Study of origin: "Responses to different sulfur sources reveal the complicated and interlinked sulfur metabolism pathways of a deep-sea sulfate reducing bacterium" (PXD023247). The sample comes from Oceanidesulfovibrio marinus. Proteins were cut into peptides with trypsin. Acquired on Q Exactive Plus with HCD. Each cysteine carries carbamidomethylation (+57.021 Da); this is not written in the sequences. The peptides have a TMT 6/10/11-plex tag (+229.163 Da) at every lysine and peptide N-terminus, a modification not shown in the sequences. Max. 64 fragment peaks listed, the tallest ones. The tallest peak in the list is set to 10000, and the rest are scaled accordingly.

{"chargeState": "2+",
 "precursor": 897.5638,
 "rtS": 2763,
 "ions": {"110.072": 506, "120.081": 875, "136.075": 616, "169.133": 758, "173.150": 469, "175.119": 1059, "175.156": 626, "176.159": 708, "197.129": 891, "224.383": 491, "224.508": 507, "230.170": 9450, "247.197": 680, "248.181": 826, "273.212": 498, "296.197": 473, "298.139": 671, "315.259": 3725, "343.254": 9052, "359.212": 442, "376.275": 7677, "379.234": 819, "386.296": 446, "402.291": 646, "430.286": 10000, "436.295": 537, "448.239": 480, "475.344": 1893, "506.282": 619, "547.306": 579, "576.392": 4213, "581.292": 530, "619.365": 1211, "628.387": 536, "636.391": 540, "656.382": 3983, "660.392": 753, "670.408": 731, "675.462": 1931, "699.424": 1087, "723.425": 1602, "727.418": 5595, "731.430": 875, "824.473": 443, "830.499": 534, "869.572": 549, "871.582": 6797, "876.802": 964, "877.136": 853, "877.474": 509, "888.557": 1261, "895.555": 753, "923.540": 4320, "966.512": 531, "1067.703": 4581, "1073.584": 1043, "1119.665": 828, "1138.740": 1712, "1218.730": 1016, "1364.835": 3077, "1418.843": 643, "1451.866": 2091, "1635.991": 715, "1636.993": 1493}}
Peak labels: y1 = 376.275; y2 = 475.344; y3 = 576.392; y4 = 675.462; y6 = 871.582; y6^2+ = 436.295; y8 = 1067.703; y9 = 1138.740; y11 = 1364.835; y12 = 1451.866; b1 = 343.254; b2 = 430.286; b4 = 656.382; b5 = 727.418; b6 = 824.473; b7 = 923.540; b9 = 1119.665; b10 = 1218.730; b12 = 1418.843; a1 = 315.259; a2 = 402.291; a4 = 628.387; a5 = 699.424; precursor-H2O^2+ = 888.557; int. PV-CO = 169.133; int. PV = 197.129; int. VPV = 296.197; int. PEA = 298.139; cleaved tag = 230.170
Ranked matches: {"ISPEAPVPVVTVK": 0.99}
Modified residues: only the fixed ones
Matched intensity: 78%
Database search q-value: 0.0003
Organism: Oceanidesulfovibrio marinus
Observed mass: 1793.113 Da
Residues the ladder does not order: P3-E4, P8-V9